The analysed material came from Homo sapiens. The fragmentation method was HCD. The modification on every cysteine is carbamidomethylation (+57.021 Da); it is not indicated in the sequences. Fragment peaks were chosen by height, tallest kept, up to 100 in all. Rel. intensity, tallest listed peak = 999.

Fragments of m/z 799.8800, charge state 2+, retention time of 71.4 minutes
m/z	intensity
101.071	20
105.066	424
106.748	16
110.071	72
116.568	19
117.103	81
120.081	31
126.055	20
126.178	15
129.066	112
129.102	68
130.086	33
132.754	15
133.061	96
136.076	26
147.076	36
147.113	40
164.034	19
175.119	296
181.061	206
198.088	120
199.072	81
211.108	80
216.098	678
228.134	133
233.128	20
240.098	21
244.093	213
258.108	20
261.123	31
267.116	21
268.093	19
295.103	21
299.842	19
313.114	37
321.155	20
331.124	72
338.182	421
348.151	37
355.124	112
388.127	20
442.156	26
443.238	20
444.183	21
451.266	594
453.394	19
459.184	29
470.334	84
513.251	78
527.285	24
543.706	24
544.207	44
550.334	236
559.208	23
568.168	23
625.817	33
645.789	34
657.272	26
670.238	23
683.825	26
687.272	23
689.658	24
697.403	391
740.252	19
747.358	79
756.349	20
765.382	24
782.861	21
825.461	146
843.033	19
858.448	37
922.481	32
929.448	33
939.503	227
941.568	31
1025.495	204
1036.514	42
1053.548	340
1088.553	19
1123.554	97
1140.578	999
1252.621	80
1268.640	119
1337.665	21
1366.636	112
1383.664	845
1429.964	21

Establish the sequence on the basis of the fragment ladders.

Neutral mass 1597.745 Da (precursor m/z 799.8800, 2+).

Reading the y ions from the C-terminus, with water plus a proton (19.018) as the start:
y1 175.119: +156.101 = R
y2 338.182: +163.063 = Y
y3 451.266: +113.084 = L/I
y4 550.334: +99.068 = V
y5 697.403: +147.069 = F
y6 825.461: +128.058 = Q
y7 939.503: +114.042 = N
y8 1053.548: +114.045 = N
y9 1140.578: +87.030 = S
y10 1268.640: +128.062 = Q
y11 1383.664: +115.024 = possibly D
From the final y ion to the full peptide (MH+): 215.09 = a gap that could be N + T, or Q + S

The b series goes from the N-terminus, and its starting value is a proton (1.007):
b2 216.098: +215.091 = a gap that could be N + T, or Q + S
b3 331.124: +115.026 = possibly D
b4 459.184: +128.060 = Q

What the steps support is (215.091 Da)(115.026 Da)QSNNQFVLYR; they leave the rest open. Leu and Ile weigh the same, so both are written L.

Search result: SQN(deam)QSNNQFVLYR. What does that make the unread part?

Gap 215.091 -> SQ (215.091)
Gap 115.026 -> N(deam) (115.027)
The whole peptide comes to 1597.748 Da, against 1597.745 measured.

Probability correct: 99%
Fragment matches:
y1 +R	175.119
y2 +Y	338.182
y3 +L	451.266
y4 +V	550.334
y5 +F	697.403
y6 +Q	825.461
y7 +N	939.503
y8 +N	1053.548
y9 +S	1140.578
y10 +Q	1268.640
y11 +N(deam)	1383.664
b2 +SQ	216.098
b3 +N(deam)	331.124
b4 +Q	459.184
y2-NH3	321.155
y7-NH3	922.481
y8-NH3	1036.514
y9-NH3	1123.554
y10-H2O^2	625.817
y11-NH3	1366.636
y11-NH3^2	683.825
y12-H2O^2	747.358
b2-H2O	198.088
b2-NH3	199.072
b3-H2O	313.114
b4-NH3	442.156
int QN(deam)	244.093
int QSNN	444.183
imm. Q	101.071
imm. F	120.081
imm. Y	136.076